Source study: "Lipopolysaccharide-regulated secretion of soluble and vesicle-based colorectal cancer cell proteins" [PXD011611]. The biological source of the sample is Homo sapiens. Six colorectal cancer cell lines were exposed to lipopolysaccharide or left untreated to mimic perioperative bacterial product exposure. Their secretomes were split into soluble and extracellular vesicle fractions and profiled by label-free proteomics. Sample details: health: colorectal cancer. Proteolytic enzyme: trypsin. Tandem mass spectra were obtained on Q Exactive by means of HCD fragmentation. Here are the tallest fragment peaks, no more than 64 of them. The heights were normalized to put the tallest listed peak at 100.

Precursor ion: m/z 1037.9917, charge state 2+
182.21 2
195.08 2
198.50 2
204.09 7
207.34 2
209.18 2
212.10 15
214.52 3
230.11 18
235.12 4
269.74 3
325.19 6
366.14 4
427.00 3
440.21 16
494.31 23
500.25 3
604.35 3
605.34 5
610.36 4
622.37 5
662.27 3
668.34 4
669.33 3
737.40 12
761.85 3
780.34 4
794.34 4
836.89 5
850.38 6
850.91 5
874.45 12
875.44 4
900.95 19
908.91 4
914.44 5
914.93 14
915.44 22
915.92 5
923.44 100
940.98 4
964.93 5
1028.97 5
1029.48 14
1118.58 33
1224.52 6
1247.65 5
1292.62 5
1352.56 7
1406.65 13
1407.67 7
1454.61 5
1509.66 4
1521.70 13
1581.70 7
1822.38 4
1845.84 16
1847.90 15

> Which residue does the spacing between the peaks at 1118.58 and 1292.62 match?
Between the peaks lies a gap of 174.04, matching cysteine (C) with propionamide, for which the residue mass is 174.05.

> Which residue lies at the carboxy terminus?
Lysine [K].

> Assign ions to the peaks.
494.31 [y4], 622.37 [y5], 737.40 [y6], 874.45 [y7], 1118.58 [y9], 1292.62 [y10], 1406.65 [y11], 1521.70 [y12], 1845.84 [y15], 923.44 [y15++], 230.11 [b2], 669.33 [b6], 1581.70 [b13], 964.93 [b16++], 605.34 [y5-NH3], 914.44 [y15-H2O++], 914.93 [y15-NH3++], 212.10 [b2-H2O], 1028.97 [p-H2O++], 1029.48 [p-NH3++], 235.12 [internal PH], 325.19 [internal PNL], 440.21 [internal PNLD], 915.44 [y15-NH3++ isotope]

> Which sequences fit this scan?
TQPNLDNC[+71.0371]PFHDQPHLK, probability 0.90

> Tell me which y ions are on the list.
y4, y5, y6, y7, y9, y10, y11, y12 and y15.

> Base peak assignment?
You are looking at y15++ at m/z 923.44, which corresponds to the last 15 residues (PNLDNCPFHDQPHLK), charge 2+.

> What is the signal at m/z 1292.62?
Ion y10 is the peak at m/z 1292.62: the last 10 residues (CPFHDQPHLK), charge 1+.